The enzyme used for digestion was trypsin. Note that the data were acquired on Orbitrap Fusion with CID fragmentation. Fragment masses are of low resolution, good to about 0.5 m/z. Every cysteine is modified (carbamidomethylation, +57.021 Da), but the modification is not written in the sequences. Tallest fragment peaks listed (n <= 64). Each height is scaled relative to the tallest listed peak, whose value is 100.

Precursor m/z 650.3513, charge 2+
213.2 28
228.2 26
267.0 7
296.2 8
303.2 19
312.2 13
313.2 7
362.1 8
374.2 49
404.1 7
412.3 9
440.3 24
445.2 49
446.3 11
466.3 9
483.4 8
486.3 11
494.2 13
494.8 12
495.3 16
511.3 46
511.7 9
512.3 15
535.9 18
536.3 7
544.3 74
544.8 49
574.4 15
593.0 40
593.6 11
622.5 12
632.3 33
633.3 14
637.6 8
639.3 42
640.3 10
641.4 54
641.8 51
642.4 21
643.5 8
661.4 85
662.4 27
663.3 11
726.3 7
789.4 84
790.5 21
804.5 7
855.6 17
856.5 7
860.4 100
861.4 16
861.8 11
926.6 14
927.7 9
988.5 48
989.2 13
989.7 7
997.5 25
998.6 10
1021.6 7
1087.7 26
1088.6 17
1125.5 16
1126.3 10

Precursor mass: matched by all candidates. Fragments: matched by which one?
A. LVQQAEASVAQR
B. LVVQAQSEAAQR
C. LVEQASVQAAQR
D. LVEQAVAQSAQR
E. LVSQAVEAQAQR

It's B: LVVQAQSEAAQR.

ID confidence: confident, 99%
Marked peaks:
860.4 y8
661.4 y6
789.4 y7
544.3 y10++
641.4 parent-H2O++
445.2 y4
374.2 y3
988.5 y9
511.3 b5
639.3 b6
213.2 b2
662.4 y6 iso1
1087.7 y10
997.5 b10
440.3 b4
790.5 y7 iso1
303.2 y2
1088.6 y10 iso1
1125.5 b11
861.4 y8 iso1
574.4 y5
926.6 b9
312.2 b3
494.8 y9++
622.5 b6-NH3
446.3 y4 iso1
640.3 b6 iso1
998.6 b10 iso1
927.7 b9 iso1
412.3 a4
483.4 a5
726.3 b7